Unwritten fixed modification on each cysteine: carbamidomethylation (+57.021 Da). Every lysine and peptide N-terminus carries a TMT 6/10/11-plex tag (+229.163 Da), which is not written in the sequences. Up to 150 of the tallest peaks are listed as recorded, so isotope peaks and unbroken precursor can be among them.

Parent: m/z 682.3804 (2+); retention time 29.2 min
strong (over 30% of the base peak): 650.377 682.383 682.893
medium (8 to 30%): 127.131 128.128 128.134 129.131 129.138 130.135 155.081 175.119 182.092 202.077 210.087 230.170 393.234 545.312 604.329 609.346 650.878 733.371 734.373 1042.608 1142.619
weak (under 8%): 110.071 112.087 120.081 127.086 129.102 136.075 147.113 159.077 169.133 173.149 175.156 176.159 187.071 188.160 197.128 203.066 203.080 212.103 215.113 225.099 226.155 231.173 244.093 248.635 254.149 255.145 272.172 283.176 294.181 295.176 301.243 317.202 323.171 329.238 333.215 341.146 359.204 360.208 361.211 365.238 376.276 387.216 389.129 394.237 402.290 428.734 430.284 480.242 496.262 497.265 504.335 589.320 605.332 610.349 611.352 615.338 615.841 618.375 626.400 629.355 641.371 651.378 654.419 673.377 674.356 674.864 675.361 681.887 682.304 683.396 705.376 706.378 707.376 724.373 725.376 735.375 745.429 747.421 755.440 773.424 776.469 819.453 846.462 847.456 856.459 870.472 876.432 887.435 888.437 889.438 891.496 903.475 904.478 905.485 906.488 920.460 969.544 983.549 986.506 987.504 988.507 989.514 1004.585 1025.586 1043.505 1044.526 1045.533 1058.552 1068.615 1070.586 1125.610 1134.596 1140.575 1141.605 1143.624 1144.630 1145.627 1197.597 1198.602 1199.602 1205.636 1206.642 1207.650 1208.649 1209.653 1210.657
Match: SIDEVM[Oxidation]LVGR (fairly confident, 90%)
Molecular formula: C55[13C]4H103N14[15N]O19S
Error: +6.0 ppm
Matched intensity: 41%
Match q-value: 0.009
Order not shown by the fragments: L7-G9
Assignments: [(175.119, "y1"), (317.202, "b1"), (430.284, "b2"), (545.312, "b3"), (674.356, "b4"), (773.424, "b5"), (920.460, "b6"), (215.113, "y2-NH3"), (626.400, "y6-CH4SO"), (755.440, "y7-CH4SO"), (870.472, "y8-CH4SO"), (983.549, "y9-CH4SO"), (856.459, "b6-CH4SO"), (969.544, "b7-CH4SO"), (1068.615, "b8-CH4SO"), (402.290, "a2"), (745.429, "a5"), (650.377, "p-CH4SO²⁺"), (673.377, "p-H2O²⁺"), (112.087, "immonium R-NH3"), (230.170, "intact tag"), (127.131, "tag reporter"), (128.128, "tag reporter"), (128.134, "tag reporter"), (129.131, "tag reporter"), (129.138, "tag reporter"), (130.135, "tag reporter"), (231.173, "intact tag iso1"), (650.878, "p-CH4SO²⁺ iso1"), (651.378, "p-CH4SO²⁺ iso2"), (675.361, "b4 iso1")]

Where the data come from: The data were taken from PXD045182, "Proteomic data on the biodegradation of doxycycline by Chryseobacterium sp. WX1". The sample analysed here came from Chryseobacterium sp. P567. The sample: strain: WX1; material: cells; time: 24 h; medium: doxycycline degradation medium. enzyme=trypsin. Instrument: Orbitrap Exploris 480; fragmentation: HCD.